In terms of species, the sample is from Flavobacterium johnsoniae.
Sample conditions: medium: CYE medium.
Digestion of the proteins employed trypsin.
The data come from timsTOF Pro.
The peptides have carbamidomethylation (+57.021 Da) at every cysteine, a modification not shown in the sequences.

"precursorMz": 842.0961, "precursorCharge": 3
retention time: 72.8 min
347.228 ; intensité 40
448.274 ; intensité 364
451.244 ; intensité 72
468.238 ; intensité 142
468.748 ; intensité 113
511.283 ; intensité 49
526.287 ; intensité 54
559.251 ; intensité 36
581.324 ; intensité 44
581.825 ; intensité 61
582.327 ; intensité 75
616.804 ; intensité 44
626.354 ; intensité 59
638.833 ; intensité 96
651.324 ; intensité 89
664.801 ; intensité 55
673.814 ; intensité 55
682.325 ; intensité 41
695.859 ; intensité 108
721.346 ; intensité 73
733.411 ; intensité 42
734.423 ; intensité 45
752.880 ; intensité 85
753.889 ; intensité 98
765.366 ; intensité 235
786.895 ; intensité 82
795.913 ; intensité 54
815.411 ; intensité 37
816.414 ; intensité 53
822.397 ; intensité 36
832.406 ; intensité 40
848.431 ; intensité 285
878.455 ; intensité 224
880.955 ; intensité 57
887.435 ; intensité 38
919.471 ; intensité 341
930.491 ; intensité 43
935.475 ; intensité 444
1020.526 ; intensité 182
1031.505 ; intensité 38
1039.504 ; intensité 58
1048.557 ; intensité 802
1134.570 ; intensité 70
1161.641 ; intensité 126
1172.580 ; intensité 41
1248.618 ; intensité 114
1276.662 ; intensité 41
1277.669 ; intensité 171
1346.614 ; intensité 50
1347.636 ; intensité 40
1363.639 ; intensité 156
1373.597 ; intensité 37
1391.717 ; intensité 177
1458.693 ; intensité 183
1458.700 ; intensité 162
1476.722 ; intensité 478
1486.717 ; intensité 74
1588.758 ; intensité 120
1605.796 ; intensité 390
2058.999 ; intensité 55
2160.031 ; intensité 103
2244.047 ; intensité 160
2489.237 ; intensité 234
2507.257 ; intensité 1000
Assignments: y3 347.228, y4 448.274, b3 451.244, b8^2 468.238, b10^2 581.324, b10^2 iso1 581.825, b10^2 iso2 582.327, b11^2 638.833, b5 651.324, y13-17^2 673.814, y13^2 682.325, b12^2 695.859, y7 733.411, b13^2 752.880, b6 765.366, y15-17^2 786.895, y16-17^2 815.411, y8 848.431, b7 878.455, b16-18^2 887.435, y9 919.471, b8 935.475, y10 1020.526, b9 1048.557, y11 1134.570, b10 1161.641, y12 1248.618, b11 1276.662, y13-17 1346.614, y13 1363.639, y14-18 1458.700, y14 1476.722, b13-18 1486.717, b14-17 1588.758, b14 1605.796, b19-18 2058.999, b20-18 2160.031
Proposed peptide: RFFAENLGILDNNTADDAVTTVK
Assignment confidence: 0.99
Mods: none
Chemical formula: C110H174N30O38
Matched intensity: 66%
Bond coverage: 15 of 22
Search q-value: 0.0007
Taxon: Flavobacterium johnsoniae
Neutral mass: 2523.266 Da
Specificity: one end was not made by the enzyme
Stretches of unproven order: R1-F3, A4-E5, D17-V19, T21-K23